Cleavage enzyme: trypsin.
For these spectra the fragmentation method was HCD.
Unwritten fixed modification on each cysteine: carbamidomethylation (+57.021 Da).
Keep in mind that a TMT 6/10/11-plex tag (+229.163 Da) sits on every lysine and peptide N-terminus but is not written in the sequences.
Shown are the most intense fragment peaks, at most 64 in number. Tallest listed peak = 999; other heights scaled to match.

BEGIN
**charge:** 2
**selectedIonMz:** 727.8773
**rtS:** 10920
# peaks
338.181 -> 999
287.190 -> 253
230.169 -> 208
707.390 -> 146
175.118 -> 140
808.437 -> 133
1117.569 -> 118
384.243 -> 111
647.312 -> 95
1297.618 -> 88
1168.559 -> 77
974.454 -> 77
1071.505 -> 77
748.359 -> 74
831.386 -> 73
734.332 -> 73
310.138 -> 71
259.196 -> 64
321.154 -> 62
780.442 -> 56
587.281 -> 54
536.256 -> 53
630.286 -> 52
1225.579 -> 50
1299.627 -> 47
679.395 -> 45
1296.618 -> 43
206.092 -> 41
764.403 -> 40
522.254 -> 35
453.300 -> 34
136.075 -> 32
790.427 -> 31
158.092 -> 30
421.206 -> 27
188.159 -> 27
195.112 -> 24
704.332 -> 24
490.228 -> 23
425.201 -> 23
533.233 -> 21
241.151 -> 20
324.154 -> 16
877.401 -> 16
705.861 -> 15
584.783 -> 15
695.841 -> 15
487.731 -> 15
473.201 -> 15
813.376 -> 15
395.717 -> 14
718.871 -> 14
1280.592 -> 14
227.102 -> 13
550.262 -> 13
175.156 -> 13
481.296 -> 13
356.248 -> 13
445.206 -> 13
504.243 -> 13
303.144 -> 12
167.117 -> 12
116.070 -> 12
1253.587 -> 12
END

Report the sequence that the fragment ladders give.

The neutral mass of the precursor (m/z 727.8773, 2+) is 1453.740 Da.

y ions read from the C-terminal end; the starting point is water plus a proton (19.018):
y1 175.118: +156.100 = R
y2 338.181: +163.063 = Y
y4 550.262: +212.081 = a gap, perhaps D + P
y5 647.312: +97.050 = P
y6 748.359: +101.047 = T
y7 877.401: +129.042 = E
y8 974.454: +97.053 = P
y9 1071.505: +97.051 = P
y10 1168.559: +97.054 = P
From the last y ion up to MH+: 286.19 = G with the terminal +229.16

b series, read from the N-terminus, beginning at a proton (1.007):
b1 287.190: +286.183 = G with the terminal +229.16
b2 384.243: +97.053 = P
b3 481.296: +97.053 = P
b5 707.390: +226.094 = a gap, perhaps E + P
b6 808.437: +101.047 = T
b 1117.569: +309.132 = a gap, not read here
Remainder from the last b ion to MH+ minus water: 319.17 = a gap, perhaps R + Y

Together the steps give GPPPETP[212.081 Da]YR, with each open stretch written as its mass.

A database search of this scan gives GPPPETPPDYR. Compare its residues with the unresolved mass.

PD weighs 212.080, for the gap of 212.081.
The peptide's calculated mass is 1453.740 Da.

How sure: 99%
What each peak is: 175.118 = y1+, 338.181 = y2+, 550.262 = y4+, 647.312 = y5+, 748.359 = y6+, 877.401 = y7+, 974.454 = y8+, 487.731 = y8++, 1071.505 = y9+, 536.256 = y9++, 1168.559 = y10+, 584.783 = y10++, 287.190 = b1+, 384.243 = b2+, 481.296 = b3+, 707.390 = b5+, 808.437 = b6+, 1117.569 = b9+, 158.092 = y1-NH3+, 321.154 = y2-NH3+, 533.233 = y4-NH3+, 630.286 = y5-NH3+, 790.427 = b6-H2O+, 259.196 = a1+, 356.248 = a2+, 453.300 = a3+, 679.395 = a5+, 780.442 = a6+, 718.871 = precursor-H2O++, 167.117 = int PP-CO, 195.112 = int PP, 227.102 = int PE, 310.138 = int PPD, 324.154 = int PPE, 421.206 = int PPPE, 425.201 = int PPET, 473.201 = int PPDY, 522.254 = int PPPET, 136.075 = imm(Y), 230.169 = cleaved tag